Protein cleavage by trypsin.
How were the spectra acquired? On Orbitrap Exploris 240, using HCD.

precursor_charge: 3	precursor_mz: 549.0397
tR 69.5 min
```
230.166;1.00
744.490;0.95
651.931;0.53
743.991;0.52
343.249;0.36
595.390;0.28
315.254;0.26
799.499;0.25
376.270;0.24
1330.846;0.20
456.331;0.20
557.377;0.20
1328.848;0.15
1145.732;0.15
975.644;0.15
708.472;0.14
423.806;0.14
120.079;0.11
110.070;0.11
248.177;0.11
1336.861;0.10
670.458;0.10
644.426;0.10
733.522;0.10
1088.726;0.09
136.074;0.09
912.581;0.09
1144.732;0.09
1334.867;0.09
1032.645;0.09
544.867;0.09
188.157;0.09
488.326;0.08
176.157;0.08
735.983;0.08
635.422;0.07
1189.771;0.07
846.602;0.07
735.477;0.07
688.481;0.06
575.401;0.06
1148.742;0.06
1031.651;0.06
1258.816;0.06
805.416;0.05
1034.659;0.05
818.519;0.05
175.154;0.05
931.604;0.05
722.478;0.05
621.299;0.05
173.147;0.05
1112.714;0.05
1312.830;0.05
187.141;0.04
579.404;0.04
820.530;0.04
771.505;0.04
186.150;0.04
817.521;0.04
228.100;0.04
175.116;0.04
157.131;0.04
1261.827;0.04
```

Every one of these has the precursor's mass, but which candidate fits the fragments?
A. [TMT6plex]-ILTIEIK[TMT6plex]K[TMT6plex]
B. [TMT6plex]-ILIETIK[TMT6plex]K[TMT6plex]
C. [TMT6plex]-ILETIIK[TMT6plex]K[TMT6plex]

A, sequence [TMT6plex]-ILTIEIK[TMT6plex]K[TMT6plex].

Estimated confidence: firm
Fragment ions:
m/z 230.166: cleaved tag
m/z 315.254: a1
m/z 343.249: b1
m/z 376.270: y1
m/z 423.806: y3 2+
m/z 456.331: b2
m/z 488.326: y4 2+
m/z 544.867: y5 2+
m/z 557.377: b3
m/z 595.390: y6 2+
m/z 635.422: b7 2+
m/z 651.931: y7 2+
m/z 670.458: b4
m/z 733.522: y2
m/z 771.505: a5
m/z 799.499: b5
m/z 846.602: y3
m/z 912.581: b6
m/z 975.644: y4
m/z 1088.726: y5
m/z 1189.771: y6